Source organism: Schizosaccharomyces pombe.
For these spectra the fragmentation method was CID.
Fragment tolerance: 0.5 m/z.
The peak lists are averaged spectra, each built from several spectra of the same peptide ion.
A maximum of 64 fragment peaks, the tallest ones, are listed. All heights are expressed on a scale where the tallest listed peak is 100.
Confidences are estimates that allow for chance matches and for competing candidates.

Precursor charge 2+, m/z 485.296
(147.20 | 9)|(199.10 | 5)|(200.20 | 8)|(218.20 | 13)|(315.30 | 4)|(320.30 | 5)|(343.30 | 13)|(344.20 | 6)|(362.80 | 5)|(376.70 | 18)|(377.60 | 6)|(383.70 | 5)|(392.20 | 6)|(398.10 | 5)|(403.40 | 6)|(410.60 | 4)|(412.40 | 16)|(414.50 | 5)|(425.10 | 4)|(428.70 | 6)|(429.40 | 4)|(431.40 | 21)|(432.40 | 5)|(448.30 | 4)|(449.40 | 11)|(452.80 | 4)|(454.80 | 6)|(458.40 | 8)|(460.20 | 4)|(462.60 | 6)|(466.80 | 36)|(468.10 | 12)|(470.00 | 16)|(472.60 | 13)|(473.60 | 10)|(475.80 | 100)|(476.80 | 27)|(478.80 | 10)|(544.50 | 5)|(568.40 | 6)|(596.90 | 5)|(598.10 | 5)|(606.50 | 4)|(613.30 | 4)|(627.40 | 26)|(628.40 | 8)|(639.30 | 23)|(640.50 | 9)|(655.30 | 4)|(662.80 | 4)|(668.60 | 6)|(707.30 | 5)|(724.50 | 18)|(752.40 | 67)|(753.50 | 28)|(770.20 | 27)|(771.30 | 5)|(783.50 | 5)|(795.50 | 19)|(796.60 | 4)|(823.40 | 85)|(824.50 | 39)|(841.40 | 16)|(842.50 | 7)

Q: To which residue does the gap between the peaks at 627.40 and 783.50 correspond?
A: A gap of 156.10 fits arginine (R), residue mass 156.10.

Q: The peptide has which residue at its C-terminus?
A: Lysine, symbol K.

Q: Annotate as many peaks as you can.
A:
y1 +K 147.20
y2 +A 218.20
y7 627.40
y8 +R 783.50
b3 +SVR 343.30
b6 +PGA 568.40
b7 +A 639.30
b8 +L 752.40
b8++ 376.70
b9 +A 823.40
y2-H2O 200.20
a3 315.30
a8 724.50
a9 795.50
a4 or b9++ 412.40
precursor-H2O++ 475.80
y7 iso1 628.40
b8 iso1 753.50
b9 iso1 824.50

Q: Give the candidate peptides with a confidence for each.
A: SVRPGAALAK
How sure: very high

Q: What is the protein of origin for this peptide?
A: RNA-binding protein rnp24 (rnp24, Q09100), residues 341 to 350.

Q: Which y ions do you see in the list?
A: y1, y2, y7 and y8.

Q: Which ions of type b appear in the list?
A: b3, b6, b7, b8 and b9.

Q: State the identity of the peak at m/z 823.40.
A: m/z 823.40: b9, the first 9 residues (SVRPGAALA), charge 1+.